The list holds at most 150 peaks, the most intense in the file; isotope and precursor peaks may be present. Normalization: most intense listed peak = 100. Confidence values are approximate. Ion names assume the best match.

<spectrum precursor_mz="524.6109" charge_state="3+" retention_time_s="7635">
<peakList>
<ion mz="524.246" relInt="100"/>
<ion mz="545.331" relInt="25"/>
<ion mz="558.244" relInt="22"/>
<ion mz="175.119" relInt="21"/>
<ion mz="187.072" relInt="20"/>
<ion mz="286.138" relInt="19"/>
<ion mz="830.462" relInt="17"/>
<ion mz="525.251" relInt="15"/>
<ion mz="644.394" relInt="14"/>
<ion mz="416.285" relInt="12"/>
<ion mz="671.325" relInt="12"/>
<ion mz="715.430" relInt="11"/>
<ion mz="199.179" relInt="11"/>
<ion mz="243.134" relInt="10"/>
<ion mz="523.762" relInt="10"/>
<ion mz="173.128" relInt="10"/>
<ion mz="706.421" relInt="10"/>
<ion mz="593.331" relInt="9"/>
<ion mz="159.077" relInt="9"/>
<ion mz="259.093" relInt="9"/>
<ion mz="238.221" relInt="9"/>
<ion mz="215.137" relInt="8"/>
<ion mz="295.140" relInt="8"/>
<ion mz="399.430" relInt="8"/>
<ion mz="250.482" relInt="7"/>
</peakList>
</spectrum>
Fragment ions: y4 = 416.285; y5 = 545.331; y6 = 644.394; y7 = 715.430; y8 = 830.462; b5 = 558.244; b6 = 671.325; GE-CO internal = 159.077; GE internal = 187.072; EL-CO internal = 215.137; EL internal = 243.134; EE internal = 259.093; DAV internal = 286.138
Match: IGEEELADAVEGVLK (prob. 99%)
Formula: C68H114N16O26
Precursor mass error: +1.2 ppm
Share of listed intensity explained: 47%
Cleavages seen: 7 of 14

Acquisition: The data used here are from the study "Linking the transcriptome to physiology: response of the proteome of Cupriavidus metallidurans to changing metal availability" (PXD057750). Sampled organism(s): Cupriavidus metallidurans CH34. The enzyme used for digestion was trypsin. Measured on Orbitrap Exploris 480 (HCD).